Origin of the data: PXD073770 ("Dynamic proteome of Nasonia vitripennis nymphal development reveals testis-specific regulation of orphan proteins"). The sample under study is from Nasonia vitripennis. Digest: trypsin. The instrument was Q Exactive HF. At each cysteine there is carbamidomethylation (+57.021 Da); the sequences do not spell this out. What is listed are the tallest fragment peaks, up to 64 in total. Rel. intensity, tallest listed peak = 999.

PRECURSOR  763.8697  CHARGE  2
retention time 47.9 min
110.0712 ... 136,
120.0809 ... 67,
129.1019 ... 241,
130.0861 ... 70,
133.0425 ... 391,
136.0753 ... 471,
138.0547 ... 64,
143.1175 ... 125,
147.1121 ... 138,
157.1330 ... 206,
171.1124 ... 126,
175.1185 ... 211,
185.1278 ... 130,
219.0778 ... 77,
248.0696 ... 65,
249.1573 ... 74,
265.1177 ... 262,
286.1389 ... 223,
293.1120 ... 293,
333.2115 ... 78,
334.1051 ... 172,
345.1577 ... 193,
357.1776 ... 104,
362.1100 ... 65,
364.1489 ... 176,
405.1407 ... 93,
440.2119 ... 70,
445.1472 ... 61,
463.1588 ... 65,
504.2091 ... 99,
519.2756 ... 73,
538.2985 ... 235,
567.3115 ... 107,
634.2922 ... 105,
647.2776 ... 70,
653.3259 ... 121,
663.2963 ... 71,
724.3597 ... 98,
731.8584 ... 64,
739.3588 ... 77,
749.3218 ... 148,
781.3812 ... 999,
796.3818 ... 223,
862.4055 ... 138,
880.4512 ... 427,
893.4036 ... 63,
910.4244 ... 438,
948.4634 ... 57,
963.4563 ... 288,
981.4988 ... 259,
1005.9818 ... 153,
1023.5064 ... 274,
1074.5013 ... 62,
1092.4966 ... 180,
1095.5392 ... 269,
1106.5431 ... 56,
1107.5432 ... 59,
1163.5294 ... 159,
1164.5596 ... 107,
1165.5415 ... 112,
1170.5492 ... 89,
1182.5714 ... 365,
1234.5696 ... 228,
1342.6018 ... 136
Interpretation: ALCSNTVGADYSLR 99%
Monoisotopic mass: 1525.7195 Da
Mass error: +3.5 ppm
Matched intensity: 47%
Bonds covered: 10 of 13
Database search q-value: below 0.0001
Stretches of unproven order: A1-L2, Y11-L13
Assignments:
175.1185 y1
538.2985 y4
653.3259 y5
724.3597 y6
781.3812 y7
880.4512 y8
981.4988 y9
1095.5392 y10
1182.5714 y11
1342.6018 y12
185.1278 b2
345.1577 b3
647.2776 b6
1164.5596 y11-18
1165.5415 y11-17
663.2963 y12-17(2+)
157.1330 a2
248.0696 internal CS
362.1100 internal CSN
463.1588 internal CSNT
133.0425 Imm-C(cam)
136.0753 Imm-Y
Further peaks fit a co-eluting peptide: VADAM(ox)INGGDSFSVK, 2+, precursor 763.86. Ions: y1 147.1121, b2 171.1124, b3 286.1389, y3 333.2115, b4 357.1776, b5 504.2091, y5 567.3115, y7 739.3588, y8 796.3818, y9 910.4244, y10 1023.5064, y11 1170.5492